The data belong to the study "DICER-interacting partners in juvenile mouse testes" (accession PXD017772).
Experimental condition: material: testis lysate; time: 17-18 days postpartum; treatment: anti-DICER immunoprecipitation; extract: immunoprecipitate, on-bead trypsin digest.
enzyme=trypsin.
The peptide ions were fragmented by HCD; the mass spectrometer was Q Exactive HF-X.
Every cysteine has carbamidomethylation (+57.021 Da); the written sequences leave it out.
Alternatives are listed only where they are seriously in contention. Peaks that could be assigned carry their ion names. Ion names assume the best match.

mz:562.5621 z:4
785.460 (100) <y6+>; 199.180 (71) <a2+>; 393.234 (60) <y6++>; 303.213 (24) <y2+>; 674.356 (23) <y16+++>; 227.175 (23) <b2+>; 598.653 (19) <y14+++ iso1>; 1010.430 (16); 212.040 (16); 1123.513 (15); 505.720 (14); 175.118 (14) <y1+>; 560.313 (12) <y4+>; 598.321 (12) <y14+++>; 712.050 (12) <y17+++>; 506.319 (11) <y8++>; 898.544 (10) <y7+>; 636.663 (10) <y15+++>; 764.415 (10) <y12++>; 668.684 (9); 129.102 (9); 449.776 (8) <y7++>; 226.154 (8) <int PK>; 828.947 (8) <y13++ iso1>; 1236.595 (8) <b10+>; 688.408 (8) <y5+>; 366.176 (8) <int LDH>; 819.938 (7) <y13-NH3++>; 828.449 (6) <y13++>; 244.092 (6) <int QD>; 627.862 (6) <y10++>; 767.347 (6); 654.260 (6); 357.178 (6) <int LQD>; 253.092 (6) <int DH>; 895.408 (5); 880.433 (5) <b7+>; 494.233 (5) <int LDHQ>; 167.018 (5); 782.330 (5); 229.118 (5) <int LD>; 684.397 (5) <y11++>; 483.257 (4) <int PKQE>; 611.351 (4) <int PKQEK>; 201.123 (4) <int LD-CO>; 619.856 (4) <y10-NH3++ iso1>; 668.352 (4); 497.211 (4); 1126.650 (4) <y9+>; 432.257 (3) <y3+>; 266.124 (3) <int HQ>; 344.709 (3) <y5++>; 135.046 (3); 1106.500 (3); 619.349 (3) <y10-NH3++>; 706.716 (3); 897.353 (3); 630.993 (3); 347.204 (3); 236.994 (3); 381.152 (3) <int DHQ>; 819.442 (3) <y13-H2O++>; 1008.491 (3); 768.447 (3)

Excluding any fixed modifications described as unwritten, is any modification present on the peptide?
Modifications to report: none.

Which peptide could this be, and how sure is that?
LLLDHQCLQDLLPKQEKR (99%)

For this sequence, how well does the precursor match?
Taking 562.5624 as the calculated m/z, the error equals -0.5 ppm.